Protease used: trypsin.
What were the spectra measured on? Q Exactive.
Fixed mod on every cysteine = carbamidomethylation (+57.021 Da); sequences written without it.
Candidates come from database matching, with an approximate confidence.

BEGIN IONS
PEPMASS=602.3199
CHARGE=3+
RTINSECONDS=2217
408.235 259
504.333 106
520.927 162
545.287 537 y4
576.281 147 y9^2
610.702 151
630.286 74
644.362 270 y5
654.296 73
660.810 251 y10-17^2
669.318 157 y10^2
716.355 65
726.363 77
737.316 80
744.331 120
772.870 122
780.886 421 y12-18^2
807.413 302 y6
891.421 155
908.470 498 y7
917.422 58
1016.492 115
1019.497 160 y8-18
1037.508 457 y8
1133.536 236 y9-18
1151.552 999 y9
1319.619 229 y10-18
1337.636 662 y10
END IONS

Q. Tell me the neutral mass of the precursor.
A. With 1.00728 as the proton mass, (m/z − 1.00728) × 3 = 1803.938 Da.

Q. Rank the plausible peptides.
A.
1. LIQLWNETYVHFNK | 99%

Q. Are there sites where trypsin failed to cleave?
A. The peptide contains none.

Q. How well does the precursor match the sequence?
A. The m/z calculates to 602.3175, so the error is +3.9 ppm.

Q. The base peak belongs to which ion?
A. That peak, m/z 1151.552, is y9: the last 9 residues (NETYVHFNK), charge 1+.